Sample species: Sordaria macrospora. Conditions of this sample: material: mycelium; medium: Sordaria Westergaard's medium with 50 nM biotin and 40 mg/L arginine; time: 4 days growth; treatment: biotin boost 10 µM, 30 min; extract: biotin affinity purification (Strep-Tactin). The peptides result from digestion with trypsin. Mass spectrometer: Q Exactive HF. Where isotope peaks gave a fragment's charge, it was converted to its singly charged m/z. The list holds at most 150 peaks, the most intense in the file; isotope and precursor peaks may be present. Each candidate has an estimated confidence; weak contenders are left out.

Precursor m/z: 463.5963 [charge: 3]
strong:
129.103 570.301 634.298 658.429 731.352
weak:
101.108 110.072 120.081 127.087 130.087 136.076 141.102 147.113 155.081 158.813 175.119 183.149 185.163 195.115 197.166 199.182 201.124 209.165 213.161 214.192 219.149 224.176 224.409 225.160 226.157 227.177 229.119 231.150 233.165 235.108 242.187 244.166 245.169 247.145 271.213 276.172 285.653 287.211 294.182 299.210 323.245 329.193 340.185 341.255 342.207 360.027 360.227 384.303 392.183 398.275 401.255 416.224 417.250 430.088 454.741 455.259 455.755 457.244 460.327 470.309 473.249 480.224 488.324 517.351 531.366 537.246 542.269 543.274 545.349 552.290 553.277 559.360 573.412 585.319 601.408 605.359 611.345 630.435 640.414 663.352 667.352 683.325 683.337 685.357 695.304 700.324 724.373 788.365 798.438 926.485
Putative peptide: KIVFIGPPGSAM(+15.99)R (near certain, 99%)
Monoisotopic mass: 1387.7646 Da | Bonds covered: 9 of 12 | Protein match: Biotin carboxylase (SMACR_09567, A0A8S8ZG96) | Stretches of unproven order: K1-I2, S10-M12
Fragment ions:
175.12,y1
480.22,y4
537.25,y5
634.30,y6
731.35,y7
242.19,b2
341.26,b3
488.32,b4
601.41,b5
658.43,b6
329.19,y3-CH4SO
416.22,y4-CH4SO
473.25,y5-CH4SO
570.30,y6-CH4SO
667.35,y7-CH4SO
724.37,y8-CH4SO
224.18,b2-H2O
225.16,b2-NH3
323.25,b3-H2O
470.31,b4-H2O
640.41,b6-H2O
101.11,a1
214.19,a2
460.33,a4
573.41,a5
630.44,a6
360.23,internal IVF
417.25,internal VFIG
120.08,imm F